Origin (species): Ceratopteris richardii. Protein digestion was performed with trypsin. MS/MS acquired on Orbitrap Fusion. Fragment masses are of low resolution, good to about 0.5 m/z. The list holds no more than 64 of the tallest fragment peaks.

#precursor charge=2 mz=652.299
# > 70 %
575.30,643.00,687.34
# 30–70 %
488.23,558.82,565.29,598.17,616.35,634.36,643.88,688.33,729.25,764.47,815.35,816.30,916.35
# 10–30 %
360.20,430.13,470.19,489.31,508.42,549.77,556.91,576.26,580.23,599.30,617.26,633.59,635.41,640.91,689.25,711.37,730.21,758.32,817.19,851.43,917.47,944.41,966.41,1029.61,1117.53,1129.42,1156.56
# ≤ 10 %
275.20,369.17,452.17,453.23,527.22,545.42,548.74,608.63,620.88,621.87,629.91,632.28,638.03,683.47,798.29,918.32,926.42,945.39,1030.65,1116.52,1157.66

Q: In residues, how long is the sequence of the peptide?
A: Length: 11 residues.

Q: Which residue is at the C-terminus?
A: Arginine (R).

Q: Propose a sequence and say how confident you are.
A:
* SSYDYISQGQR - 99%

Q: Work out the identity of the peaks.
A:
360.20,y3
488.23,y4
575.30,y5
688.33,y6
851.43,y7
966.41,y8
565.29,y9(2+)
608.63,y10(2+)
729.25,b6
944.41,b8
470.19,y4-18
598.17,b5-18
798.29,b7-18
926.42,b8-18
1129.42,b10 or y9
643.00,prec-18(2+)
489.31,y4 iso1
576.26,y5 iso1
599.30,b5-18 iso1
689.25,y6 iso1
730.21,b6 iso1
945.39,b8 iso1

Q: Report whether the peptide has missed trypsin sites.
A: It has none.

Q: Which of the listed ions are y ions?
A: y3, y4, y5, y6, y7, y8, y9 and y10.